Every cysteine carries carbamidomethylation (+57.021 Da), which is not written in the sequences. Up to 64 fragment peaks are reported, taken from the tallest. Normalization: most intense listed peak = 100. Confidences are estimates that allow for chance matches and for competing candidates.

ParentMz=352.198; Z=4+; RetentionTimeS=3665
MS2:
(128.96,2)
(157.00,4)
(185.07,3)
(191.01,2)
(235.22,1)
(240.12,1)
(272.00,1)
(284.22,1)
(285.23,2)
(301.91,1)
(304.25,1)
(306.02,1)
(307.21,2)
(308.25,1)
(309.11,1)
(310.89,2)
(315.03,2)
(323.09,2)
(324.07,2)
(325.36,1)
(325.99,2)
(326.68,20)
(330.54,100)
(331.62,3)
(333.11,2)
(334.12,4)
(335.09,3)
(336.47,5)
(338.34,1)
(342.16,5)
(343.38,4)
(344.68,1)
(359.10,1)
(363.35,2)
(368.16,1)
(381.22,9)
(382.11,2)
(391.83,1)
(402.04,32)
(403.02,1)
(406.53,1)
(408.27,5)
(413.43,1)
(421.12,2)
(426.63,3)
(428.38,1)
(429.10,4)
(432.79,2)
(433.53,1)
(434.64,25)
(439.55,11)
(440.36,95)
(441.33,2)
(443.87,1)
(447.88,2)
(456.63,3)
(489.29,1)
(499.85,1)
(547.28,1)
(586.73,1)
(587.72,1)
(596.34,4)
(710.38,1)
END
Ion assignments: 381.22 is y3, 326.68 is y8^3, 440.36 is y11^3, 185.07 is b2, 429.10 is b4, 456.63 is b8^2, 402.04 is y10-H2O^3, 157.00 is a2, 434.64 is y11-H2O^3 or y11-NH3^3, 382.11 is y3+i
Possible peptides:
1) SPEDLEKLLPHK, very high, 99%
PTMs: none
Chemical formula: C63H104N16O20
Calculated monoisotopic mass: 1404.7613 Da
Matched intensity: 49%
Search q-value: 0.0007
Neutral mass: 1404.763 Da
Stretches of unproven order: E3-D4, L5-L8, P10-K12

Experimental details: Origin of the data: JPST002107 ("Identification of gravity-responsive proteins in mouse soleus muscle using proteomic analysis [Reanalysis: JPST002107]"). Biological source: Mus musculus. Sample details: strain: C57BL/6J; material: soleus muscle; treatment: hypergravity. Digestion was done with trypsin. MS used: LTQ Orbitrap Elite. Fragment tolerance: 0.5 m/z.